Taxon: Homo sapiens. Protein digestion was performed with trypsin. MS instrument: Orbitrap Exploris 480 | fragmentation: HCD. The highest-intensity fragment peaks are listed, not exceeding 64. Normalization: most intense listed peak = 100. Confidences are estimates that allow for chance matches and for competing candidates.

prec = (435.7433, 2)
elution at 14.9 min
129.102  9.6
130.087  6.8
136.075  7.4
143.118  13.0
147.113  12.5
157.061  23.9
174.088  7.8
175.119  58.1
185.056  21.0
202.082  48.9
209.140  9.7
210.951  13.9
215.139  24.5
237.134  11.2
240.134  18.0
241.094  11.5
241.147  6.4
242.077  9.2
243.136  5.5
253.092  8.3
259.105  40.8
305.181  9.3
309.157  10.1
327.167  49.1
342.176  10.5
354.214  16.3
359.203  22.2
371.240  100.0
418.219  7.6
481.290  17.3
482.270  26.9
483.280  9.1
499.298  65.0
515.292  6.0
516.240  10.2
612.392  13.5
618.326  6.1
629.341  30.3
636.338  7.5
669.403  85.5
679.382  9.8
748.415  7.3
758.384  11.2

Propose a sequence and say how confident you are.
1) SNGLQPVR, probability 0.99

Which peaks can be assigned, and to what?
174.088 a2
175.119 y1
185.056 b2-NH3
202.082 b2
241.094 b3-H2O
242.077 b3-NH3
259.105 b3
354.214 y3-NH3
371.240 y3
481.290 y4-H2O
482.270 y4-NH3
499.298 y4
669.403 y6

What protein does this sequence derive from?
Mucin-2 (MUC2, Q02817), residues 4567 to 4574.

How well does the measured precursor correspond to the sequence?
We calculate m/z 435.7432, so the error is +0.2 ppm.

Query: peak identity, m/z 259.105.
Assignment for m/z 259.105: b3, i.e. the first 3 residues (SNG), charge 1+.

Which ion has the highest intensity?
m/z 371.240: y3, the last 3 residues (PVR), charge 1+.